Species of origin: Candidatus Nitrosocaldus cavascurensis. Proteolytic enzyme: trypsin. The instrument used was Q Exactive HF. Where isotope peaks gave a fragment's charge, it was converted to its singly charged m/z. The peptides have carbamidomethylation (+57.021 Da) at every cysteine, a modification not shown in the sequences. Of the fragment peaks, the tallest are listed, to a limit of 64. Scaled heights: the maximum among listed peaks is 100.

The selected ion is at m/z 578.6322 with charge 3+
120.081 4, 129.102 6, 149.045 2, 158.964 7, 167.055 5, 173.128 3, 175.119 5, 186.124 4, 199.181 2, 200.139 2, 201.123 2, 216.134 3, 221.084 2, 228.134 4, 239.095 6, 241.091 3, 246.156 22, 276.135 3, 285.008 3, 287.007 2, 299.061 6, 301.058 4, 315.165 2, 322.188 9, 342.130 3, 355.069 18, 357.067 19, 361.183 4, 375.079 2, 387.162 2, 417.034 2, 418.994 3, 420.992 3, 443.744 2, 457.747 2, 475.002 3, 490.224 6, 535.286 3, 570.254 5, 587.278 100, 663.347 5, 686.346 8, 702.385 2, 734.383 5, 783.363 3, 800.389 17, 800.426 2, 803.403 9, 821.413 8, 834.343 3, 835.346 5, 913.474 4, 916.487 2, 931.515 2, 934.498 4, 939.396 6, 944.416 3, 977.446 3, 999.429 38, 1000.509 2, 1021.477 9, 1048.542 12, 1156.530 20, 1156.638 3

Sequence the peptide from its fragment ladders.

Since the precursor at m/z 578.6322 has charge 3+, its neutral mass is 1732.875 Da.

y-ion series, C-terminus onward, starting at 19.018 (water plus a proton):
y1 175.119: +156.101 = R
y2 246.156: +71.037 = A
y3 361.183: +115.027 = D
y4 490.224: +129.041 = E
y5 587.278: +97.054 = P
y6 686.346: +99.068 = V
y7 800.389: +114.043 = N
y8 913.474: +113.085 = L/I
y9 1000.509: +87.035 = S
The gap from the last y ion to the whole peptide (MH+) is 733.37, which corresponds to an unresolved gap

b-ion series, N-terminus onward, starting at 1.007 (a proton):
b2 216.134: +215.127 = a gap that may be K + S (this step gives no order)
b? 535.286: +319.152 = a gap that may be R + Y (this step gives no order)
b? 663.347: +128.061 = Q
b? 734.383: +71.036 = A
b? 821.413: +87.030 = S
b? 934.498: +113.085 = L/I
b? 1048.542: +114.044 = N

That gives [215.127 Da][319.152 Da]QASLNVPEDAR; these steps do not settle the rest. Read L as L or I.

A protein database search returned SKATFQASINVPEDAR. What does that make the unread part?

- SK: calculated 215.127, observed 215.127
- ATF: calculated 319.153, observed 319.152
The whole peptide comes to 1732.874 Da, against 1732.875 measured.

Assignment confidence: 0.99
Peak identities: 120.08 -> immonium F, 173.13 -> internal SI-CO, 175.12 -> y1, 200.14 -> internal KA, 201.12 -> internal SI, 216.13 -> b2, 228.13 -> internal IN, 246.16 -> y2, 276.14 -> internal FQ, 315.17 -> internal SIN, 342.13 -> internal PED, 361.18 -> y3, 490.22 -> y4, 535.29 -> b5, 570.25 -> y5-NH3, 587.28 -> y5, 663.35 -> b6, 686.35 -> y6, 734.38 -> b7, 783.36 -> y7-NH3, 800.39 -> y7, 803.40 -> b8-H2O, 821.41 -> b8, 913.47 -> y8, 916.49 -> b9-H2O, 934.50 -> b9, 1000.51 -> y9, 1048.54 -> b10